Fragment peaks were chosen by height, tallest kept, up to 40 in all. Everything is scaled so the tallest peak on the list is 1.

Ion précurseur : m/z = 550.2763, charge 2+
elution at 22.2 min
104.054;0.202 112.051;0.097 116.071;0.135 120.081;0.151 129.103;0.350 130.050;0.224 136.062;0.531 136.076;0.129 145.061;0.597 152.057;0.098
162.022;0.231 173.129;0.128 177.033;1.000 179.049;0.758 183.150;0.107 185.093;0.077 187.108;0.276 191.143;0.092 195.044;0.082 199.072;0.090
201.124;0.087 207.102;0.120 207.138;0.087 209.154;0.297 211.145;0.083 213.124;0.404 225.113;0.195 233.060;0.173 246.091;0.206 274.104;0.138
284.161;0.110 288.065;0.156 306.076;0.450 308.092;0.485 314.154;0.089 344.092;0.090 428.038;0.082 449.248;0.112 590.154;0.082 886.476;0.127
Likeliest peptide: MNLEEKPAPA
Confidence: 45%
Fragment assignments: 104.05 -> Imm-M; 187.11 -> y2; 246.09 -> b2

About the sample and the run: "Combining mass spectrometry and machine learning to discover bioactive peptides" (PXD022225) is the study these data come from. This sample is of Mus musculus origin. Protease digestion: not performed. MS2 fragmentation method: HCD.